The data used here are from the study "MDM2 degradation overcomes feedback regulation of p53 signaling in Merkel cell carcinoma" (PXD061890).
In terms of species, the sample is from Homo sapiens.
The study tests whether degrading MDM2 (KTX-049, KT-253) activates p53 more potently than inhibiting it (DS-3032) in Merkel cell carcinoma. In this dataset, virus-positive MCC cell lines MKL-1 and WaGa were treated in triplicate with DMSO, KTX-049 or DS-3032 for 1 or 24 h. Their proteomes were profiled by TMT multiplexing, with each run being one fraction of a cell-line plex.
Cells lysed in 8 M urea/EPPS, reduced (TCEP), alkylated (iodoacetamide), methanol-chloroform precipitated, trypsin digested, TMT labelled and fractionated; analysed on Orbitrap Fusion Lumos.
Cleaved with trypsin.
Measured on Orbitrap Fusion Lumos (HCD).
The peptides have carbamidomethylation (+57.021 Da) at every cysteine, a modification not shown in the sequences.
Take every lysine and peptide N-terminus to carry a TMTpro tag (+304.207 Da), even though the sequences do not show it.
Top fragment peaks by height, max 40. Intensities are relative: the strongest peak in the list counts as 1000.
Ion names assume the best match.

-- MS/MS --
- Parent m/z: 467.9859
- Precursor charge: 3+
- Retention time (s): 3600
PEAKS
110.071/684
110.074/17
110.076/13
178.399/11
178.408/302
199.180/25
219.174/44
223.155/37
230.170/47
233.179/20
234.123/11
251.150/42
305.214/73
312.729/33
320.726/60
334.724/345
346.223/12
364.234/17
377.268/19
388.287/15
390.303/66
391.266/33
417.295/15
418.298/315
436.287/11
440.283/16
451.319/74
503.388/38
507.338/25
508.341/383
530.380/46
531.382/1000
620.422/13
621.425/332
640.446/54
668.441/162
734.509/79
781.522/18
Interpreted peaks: 451.319 [y1]; 508.341 [y2]; 621.425 [y3]; 734.509 [y4]; 436.287 [y5(2+)]; 418.298 [b1]; 531.382 [b2]; 668.441 [b3]; 334.724 [b3(2+)]; 781.522 [b4]; 391.266 [b4(2+)]; 390.303 [a1]; 503.388 [a2]; 640.446 [a3]; 223.155 [LH-CO internal]; 251.150 [LH internal]; 364.234 [LHL internal]; 110.071 [H immonium]; 305.214 [intact tag]
Sequence: ILHLLGK (confidence 99%)
Formula: C54[13C]14H118N12[15N]4O14
Mass error: -0.4 ppm
Bond coverage: 6 of 6
Precursor neutral mass: 1400.936 Da